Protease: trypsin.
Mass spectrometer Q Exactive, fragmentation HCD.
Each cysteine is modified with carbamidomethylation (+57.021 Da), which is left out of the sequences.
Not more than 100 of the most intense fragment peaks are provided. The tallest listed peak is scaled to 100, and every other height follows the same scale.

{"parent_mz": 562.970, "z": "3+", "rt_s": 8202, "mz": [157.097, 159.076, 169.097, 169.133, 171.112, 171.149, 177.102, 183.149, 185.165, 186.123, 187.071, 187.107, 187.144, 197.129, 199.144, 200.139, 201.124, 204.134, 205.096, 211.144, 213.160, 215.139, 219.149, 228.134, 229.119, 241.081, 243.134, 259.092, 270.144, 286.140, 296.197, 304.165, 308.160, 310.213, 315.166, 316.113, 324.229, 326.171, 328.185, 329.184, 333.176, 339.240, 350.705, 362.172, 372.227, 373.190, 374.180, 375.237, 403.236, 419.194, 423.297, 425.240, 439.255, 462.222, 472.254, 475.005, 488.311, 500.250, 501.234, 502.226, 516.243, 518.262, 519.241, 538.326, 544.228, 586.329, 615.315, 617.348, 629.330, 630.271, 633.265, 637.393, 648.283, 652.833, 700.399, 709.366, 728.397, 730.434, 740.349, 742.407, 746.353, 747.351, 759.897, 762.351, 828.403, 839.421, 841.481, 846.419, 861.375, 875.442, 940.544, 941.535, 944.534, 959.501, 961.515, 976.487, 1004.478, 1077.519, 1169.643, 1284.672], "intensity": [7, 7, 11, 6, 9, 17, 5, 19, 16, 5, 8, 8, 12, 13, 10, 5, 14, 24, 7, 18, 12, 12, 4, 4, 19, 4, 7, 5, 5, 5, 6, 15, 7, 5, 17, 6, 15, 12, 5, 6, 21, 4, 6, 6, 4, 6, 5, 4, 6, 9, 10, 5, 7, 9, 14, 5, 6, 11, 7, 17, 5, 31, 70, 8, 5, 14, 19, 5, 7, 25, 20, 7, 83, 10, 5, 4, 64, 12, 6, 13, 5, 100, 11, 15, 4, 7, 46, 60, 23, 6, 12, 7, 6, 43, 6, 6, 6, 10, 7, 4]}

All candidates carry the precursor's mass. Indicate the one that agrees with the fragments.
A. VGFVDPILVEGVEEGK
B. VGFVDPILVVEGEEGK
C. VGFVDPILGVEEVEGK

VGFVDPILVVEGEEGK, choice B. b and y ions matched in the spectrum: 17 for A, 19 for B and 13 for C.

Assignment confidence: high
Fragment matches: {"b2+": 157.097, "int(EG-CO)": 159.076, "int(VV-CO)": 171.149, "int(GF-CO)": 177.102, "int(PI-CO)": 183.149, "int(LV-CO)": 185.165, "y2-H2O+": 186.123, "int(EG)": 187.071, "y2-NH3+": 187.107, "int(VV)": 199.144, "int(VE-CO)": 201.124, "y2+": 204.134, "int(GF)": 205.096, "int(PI)": 211.144, "int(LV)": 213.160, "int(VE)": 229.119, "int(EE-H2O)": 241.081, "int(EE)": 259.092, "int(VEG)": 286.140, "b3+": 304.165, "y3-H2O+": 315.166, "int(EGE)": 316.113, "int(PIL)": 324.229, "int(DPI)": 326.171, "int(VVE)": 328.185, "y3+": 333.176, "int(FVD)": 362.172, "y7++": 374.180, "a4+": 375.237, "b4+": 403.236, "int(GFVD)": 419.194, "int(PILV)": 423.297, "int(VDPI)": 425.240, "int(DPIL)": 439.255, "y4+": 462.222, "b5-H2O+": 500.250, "y5-H2O+": 501.234, "b5+": 518.262, "y5+": 519.241, "b6+": 615.315, "y6-H2O+": 630.271, "y6+": 648.283, "a7+": 700.399, "b7+": 728.397, "y7+": 747.351, "y8-H2O+": 828.403, "b8+": 841.481, "y8+": 846.419, "b9+": 940.544, "y9+": 959.501, "y11+": 1169.643, "y12+": 1284.672}